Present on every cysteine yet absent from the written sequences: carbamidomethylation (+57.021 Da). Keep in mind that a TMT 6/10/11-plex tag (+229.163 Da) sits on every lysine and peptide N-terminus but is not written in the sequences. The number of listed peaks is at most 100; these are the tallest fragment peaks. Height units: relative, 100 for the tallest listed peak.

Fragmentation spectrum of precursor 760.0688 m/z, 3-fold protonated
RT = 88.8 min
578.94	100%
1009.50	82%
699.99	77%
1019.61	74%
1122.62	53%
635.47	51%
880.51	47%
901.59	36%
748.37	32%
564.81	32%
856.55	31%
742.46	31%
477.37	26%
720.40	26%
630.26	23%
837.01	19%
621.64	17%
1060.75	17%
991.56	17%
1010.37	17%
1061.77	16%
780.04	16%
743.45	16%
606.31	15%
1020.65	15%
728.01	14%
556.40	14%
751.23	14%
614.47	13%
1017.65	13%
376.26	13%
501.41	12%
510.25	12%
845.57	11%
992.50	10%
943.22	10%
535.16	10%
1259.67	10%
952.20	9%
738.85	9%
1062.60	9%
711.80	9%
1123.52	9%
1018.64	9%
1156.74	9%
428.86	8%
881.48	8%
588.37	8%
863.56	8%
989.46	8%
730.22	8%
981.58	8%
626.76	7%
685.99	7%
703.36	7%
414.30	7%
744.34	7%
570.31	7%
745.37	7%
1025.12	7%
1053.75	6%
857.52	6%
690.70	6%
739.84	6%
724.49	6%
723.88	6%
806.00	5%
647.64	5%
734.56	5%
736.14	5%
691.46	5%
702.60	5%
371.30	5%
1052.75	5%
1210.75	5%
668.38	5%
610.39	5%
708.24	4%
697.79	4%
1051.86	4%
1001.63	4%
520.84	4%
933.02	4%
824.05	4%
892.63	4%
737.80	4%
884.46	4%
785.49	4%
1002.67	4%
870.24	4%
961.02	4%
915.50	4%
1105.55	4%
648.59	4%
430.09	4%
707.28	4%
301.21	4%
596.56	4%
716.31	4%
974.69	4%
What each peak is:
mz,ion
301.21,b1
376.26,y1
414.30,b2
477.37,y2
501.41,b3 or b7-H2O^2+
510.25,b7^2+
578.94,b8^2+
588.37,y3-H2O
606.31,y3
614.47,b4
630.26,y8^2+
635.47,b9^2+
699.99,b10^2+
711.80,y9^2+
720.40,y4
724.49,b5-H2O
742.46,b5
743.45,b5 13C
780.04,b11^2+
837.01,b12^2+
856.55,b6
857.52,b6 13C
880.51,y5
881.48,y5 13C
901.59,b13^2+
933.02,y13^2+
943.22,b14-H2O^2+
952.20,b14^2+
1001.63,b7-H2O
1009.50,y6
1010.37,y6 13C
1019.61,b7
1020.65,b7 13C
1122.62,y7
1123.52,y7 13C
1156.74,b8
1259.67,y8
Candidate: ALSIQNYHLECNETK
Reliability: 0.99
Mods: only the fixed ones; Elemental formula: C93[13C]8H162N24[15N]2O31S; Precursor mass error: +0.7 ppm; Explained intensity: 65%; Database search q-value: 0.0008; Species: Homo sapiens; Observed mass: 2277.185 Da; Termini: one end was not made by the enzyme; Order not fixed by the main ion series: S3-I4

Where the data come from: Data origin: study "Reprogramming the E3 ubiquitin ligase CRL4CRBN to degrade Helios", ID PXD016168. In terms of species, the sample is from Homo sapiens. Sample conditions: run type: fraction series; strain: Jurkat; material: cells; health: T-cell acute lymphoblastic leukemia cell line; time: 4 hours; tmt channels: vehicle (DMSO) x3, ALV1 1 µM, ALV2 1 µM; fraction: 24. Protein digestion was performed with trypsin. Spectra from Orbitrap Fusion Lumos, fragmentation method CID. Expect fragment mass errors of up to 0.5 m/z.